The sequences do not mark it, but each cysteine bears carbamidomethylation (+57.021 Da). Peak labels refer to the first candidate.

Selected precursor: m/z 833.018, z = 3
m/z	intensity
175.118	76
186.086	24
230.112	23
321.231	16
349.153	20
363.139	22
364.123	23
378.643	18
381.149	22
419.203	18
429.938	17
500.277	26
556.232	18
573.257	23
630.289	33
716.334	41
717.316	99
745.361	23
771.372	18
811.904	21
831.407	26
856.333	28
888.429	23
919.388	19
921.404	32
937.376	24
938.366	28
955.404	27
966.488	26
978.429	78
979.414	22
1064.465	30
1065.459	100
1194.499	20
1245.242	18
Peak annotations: 175.118 y1 +R, 573.257 y5, 630.289 y6 +G, 717.316 y7 +S, 921.404 y9 +GF, 978.429 y10 +G, 1065.459 y11 +S, 1194.499 y12 +E, 381.149 b3 +QDH, 856.333 b8, 955.404 b9 +V, 556.232 y5-NH3, 363.139 b3-H2O, 364.123 b3-NH3, 937.376 b9-H2O, 938.366 b9-NH3, 186.086 internal-GQ, 349.153 internal-YGQ
Leading candidate: QDHPSSM[Oxidation]GVYGQESGGFSGPGEN[Deamidated]R
ID confidence: moderate, 80%
Could also be: QDHP[Oxidation]SSMGVYGQESGGFSGPGEN[Deamidated]R (very weak, 5%)
From protein: RNA-binding protein EWS (Ewsr1, Q61545)
Organism: Mus musculus
Precursor neutral mass: 2496.032 Da

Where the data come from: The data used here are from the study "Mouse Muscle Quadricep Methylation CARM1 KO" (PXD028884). The sample originates from Mus musculus. The sample: material: quadriceps muscle; genotype: CARM1 muscle knockout; extract: monomethyl arginine immunoaffinity enrichment. Enzymatic digestion was performed using trypsin. MS instrument: Q Exactive HF | fragmentation: HCD.